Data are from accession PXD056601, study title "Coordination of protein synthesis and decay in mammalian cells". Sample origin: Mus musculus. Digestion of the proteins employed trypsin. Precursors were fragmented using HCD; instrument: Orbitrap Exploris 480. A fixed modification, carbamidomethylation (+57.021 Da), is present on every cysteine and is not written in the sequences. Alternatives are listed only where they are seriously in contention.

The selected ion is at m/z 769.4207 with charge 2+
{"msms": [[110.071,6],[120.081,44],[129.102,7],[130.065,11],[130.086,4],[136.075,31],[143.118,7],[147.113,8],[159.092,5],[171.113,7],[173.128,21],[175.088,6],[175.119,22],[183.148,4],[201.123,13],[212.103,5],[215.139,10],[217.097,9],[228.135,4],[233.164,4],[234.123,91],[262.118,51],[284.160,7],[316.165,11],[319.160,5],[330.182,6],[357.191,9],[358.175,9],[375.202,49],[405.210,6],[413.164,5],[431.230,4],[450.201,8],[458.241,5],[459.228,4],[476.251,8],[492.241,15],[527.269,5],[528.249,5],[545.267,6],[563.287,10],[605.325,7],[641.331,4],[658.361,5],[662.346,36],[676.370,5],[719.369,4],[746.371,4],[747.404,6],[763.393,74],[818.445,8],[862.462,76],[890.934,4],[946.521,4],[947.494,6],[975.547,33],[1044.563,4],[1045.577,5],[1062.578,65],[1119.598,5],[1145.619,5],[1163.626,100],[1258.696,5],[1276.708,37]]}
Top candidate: NFLTSLVTGLSTER, probability 0.90
Modifications: none; Calculated monoisotopic mass: 1536.8148 Da; Precursor error: +7.8 ppm; Matched intensity: 77%; Cleavages seen: 11 of 13; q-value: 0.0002; Protein match: E3 ubiquitin-protein ligase listerin (Ltn1, Q6A009); Protein positions: 384-397; Species: Mus musculus; Measured neutral mass: 1536.827 Da; Order taken from the database: N1-F2, T12-E13
Peaks accounted for: imm F = 120.08, internal GL-CO = 143.12, internal GL = 171.11, y1 = 175.12, internal LT = 215.14, a2 = 234.12, b2 = 262.12, b3-H2O = 357.19, b3-NH3 = 358.18, b3 = 375.20, y3 = 405.21, b4-H2O = 458.24, b4-NH3 = 459.23, b4 = 476.25, y4 = 492.24, b5-H2O = 545.27, b5 = 563.29, y5 = 605.33, b6-H2O = 658.36, y6 = 662.35, b6 = 676.37, y7-NH3 = 746.37, y7 = 763.39, y8 = 862.46, y9 = 975.55, y10-H2O = 1044.56, y10 = 1062.58, y11-H2O = 1145.62, y11 = 1163.63, y12-H2O = 1258.70, y12 = 1276.71
Looks chimeric with: SINPDEAVAYGAAVQAAILMGDK (3+, m/z 768.72): y1 = 147.11, b2 = 201.12, y3 = 319.16, y4 = 450.20, y7 = 747.40, y8 = 818.45, y10 = 1045.58